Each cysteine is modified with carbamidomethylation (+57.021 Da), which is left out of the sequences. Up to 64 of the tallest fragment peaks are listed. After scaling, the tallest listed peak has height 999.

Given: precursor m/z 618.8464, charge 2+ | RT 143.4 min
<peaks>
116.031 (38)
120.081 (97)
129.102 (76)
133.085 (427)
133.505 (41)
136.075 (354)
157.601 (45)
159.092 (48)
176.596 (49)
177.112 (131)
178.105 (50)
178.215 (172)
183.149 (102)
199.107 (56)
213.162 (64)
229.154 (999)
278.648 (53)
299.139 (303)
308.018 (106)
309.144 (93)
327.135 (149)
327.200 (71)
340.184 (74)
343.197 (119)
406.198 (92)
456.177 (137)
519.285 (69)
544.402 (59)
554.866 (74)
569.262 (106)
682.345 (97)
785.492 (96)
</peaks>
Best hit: YYELLLVNPI (99%)
Modifications: none
Elemental formula: C61H93N11O16
Calculated monoisotopic mass: 1235.6802 Da
Error: -1.6 ppm
Backbone bonds with an ion: 6 of 9
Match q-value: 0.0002
Protein match: Chloride channel CLIC-like protein 1 (CLCC1, Q96S66)
Protein's organism: Homo sapiens
Neutral mass: 1235.678 Da
Marked peaks:
ion	m/z
y2+	229.154
Y immonium	136.075
a2+	299.139
b2+	327.135
b3+	456.177
y3+	343.197
b4+	569.262
b5+	682.345
int. YEL	406.198
int. YELL	519.285
int. LV	213.162

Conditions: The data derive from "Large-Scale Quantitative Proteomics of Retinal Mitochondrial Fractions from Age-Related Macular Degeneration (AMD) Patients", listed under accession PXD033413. The sample analysed here came from Homo sapiens. Sample conditions: material: retinal pigment epithelium, organelle-enriched fraction; clinical group: early AMD (Minnesota Grading System stage 2). Peptides were produced with trypsin as the protease. MS instrument: Orbitrap Fusion Lumos.